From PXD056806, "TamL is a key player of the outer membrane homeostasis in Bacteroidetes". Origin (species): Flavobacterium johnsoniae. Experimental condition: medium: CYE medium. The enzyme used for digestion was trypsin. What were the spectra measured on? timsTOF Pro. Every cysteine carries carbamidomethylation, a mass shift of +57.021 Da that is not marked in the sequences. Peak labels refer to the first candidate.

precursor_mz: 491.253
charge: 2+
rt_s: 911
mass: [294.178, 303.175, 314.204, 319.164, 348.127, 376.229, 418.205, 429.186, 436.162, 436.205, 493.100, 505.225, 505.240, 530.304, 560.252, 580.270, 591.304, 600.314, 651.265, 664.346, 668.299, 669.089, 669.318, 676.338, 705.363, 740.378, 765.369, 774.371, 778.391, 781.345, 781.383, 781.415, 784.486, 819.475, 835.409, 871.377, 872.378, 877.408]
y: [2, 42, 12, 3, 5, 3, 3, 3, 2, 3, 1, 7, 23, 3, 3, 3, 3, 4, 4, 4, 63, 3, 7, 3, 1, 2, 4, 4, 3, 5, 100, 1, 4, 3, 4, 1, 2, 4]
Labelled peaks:
m/z 303.175: y2
m/z 314.204: b3
m/z 418.205: y3
m/z 505.240: y4
m/z 651.265: y5-NH3
m/z 668.299: y5
m/z 781.383: y6
Ranked matches: {"TVIYSDQR": 0.99}
Modifications: none | Molecular formula: C42H68N12O15 | Calculated monoisotopic mass: 980.4927 Da | Bonds covered: 5 of 7 | Neutral mass: 980.491 Da | Residues whose order the peaks leave open: T1-V2, Q7-R8